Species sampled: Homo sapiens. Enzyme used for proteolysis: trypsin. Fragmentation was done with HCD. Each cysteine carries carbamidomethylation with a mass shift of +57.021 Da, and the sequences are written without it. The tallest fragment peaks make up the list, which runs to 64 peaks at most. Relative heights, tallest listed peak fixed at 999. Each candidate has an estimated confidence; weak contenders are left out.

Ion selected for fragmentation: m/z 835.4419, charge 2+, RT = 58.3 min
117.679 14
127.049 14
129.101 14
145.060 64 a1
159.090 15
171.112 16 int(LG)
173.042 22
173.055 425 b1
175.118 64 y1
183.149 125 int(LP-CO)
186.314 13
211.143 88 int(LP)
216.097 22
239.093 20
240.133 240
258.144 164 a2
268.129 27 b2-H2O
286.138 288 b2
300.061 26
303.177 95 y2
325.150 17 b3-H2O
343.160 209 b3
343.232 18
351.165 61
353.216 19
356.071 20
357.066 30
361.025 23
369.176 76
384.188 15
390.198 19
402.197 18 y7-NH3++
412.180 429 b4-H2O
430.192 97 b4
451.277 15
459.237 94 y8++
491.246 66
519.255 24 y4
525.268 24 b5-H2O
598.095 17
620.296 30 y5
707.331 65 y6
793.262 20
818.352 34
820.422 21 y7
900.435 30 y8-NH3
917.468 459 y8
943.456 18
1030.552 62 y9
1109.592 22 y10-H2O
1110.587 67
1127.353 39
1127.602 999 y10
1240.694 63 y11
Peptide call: (carb)-ELGSLPLPLSTSEQR 99%
Modified residues: carbamylation on the N-terminus; Theoretical neutral mass: 1668.8683 Da; Precursor mass error: +0.6 ppm; Intensity explained: 81%; Bond coverage: 13 of 14; Species: Homo sapiens; Order not shown by the fragments: S12-E13